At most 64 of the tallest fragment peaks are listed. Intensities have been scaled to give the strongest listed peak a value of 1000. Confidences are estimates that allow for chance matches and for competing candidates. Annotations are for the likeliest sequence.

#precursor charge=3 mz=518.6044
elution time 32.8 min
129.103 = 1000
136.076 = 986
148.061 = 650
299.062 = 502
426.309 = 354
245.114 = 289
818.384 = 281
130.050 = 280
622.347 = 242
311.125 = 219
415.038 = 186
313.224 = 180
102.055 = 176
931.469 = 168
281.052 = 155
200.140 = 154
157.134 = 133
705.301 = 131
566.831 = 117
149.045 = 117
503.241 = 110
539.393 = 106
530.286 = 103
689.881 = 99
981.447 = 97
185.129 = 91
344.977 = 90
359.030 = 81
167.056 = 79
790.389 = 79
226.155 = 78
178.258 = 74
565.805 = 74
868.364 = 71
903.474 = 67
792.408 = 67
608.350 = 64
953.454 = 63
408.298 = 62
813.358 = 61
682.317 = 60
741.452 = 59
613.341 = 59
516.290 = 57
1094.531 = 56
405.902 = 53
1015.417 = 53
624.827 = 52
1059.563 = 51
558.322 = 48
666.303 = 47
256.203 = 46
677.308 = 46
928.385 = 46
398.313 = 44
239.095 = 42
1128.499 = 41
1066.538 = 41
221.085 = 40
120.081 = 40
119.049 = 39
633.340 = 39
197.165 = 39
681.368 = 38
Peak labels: 102.055 (E immonium); 130.050 (y(1)-H2O); 136.076 (Y immonium); 148.061 (y(1)); 157.134 (a(2)); 185.129 (b(2)); 200.140 (int(AK)); 311.125 (y(2)); 313.224 (b(3)); 398.313 (a(4)); 408.298 (b(4)-H2O); 426.309 (b(4)); 503.241 (int(MRSQ)); 539.393 (b(5)); 558.322 (b(10) 2+); 613.341 (b(11)-H2O 2+); 622.347 (b(11) 2+); 682.317 (y(5)); 741.452 (b(7)); 813.358 (y(6)); 928.385 (y(7)); 1015.417 (y(8)); 1128.499 (y(9))
Candidates, best first:
- LAKILSDMRSQYE (confidence 0.99)
Explained intensity: 46%
Source protein: Keratin, type I cytoskeletal 19 (KRT19, P08727)
Residues: 245-257
Protein's organism: Homo sapiens
Order not fixed by the main ion series: L1-A2, R9-S10

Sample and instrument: Sample organism: Homo sapiens. Sample conditions: material: cell lysate affinity pull-down; extract: anti-HA pull-down. Protease used: Glu-C. Instrument and fragmentation method: Orbitrap Fusion Lumos, HCD.